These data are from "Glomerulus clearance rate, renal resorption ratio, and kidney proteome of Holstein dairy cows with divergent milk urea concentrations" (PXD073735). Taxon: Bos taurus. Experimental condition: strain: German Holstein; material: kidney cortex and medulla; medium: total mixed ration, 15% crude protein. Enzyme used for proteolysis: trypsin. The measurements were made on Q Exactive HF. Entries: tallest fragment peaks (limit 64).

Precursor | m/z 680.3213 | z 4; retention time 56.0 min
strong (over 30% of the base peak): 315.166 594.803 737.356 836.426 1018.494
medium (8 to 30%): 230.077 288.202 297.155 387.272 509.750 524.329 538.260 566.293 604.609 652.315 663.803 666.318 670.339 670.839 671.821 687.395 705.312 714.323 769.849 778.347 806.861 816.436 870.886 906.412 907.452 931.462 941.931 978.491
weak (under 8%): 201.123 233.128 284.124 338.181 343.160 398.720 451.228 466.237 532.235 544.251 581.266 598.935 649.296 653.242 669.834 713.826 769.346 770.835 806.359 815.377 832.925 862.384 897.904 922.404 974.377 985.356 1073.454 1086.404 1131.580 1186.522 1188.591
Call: TVHQN[+0.9840]SIYHC[+71.0371]ATQGQAAVAQSFER (good, 95%)
PTMs: deamidation on N5 and propionamide on C10
Elemental formula: C115H176N36O39S
Error: -2.0 ppm
Share of listed intensity explained: 42%
Backbone bonds with an ion: 15 of 23
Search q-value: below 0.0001
Annotation:
y3 +FER 451.228
y4 +S 538.260
y5 +Q 666.318
y6 +A 737.356
y7 +V 836.426
y8 +A 907.452
y9 +A 978.491
b2 +TV 201.123
b3 +H 338.181
b4 +Q 466.237
b5 +N[+0.9840] 581.266
b11++ 663.803
b12++ +T 714.323
b13++ +Q 778.347
b14++ +G 806.861
b15++ +Q 870.886
b16++ +A 906.412
b16+++ 604.609
b17++ +A 941.931
y5-NH3 649.296
b12-H2O++ 705.312
b13-H2O++ 769.346
b15-NH3++ 862.384
b16-NH3++ 897.904
b13-H2O++ isotope 769.849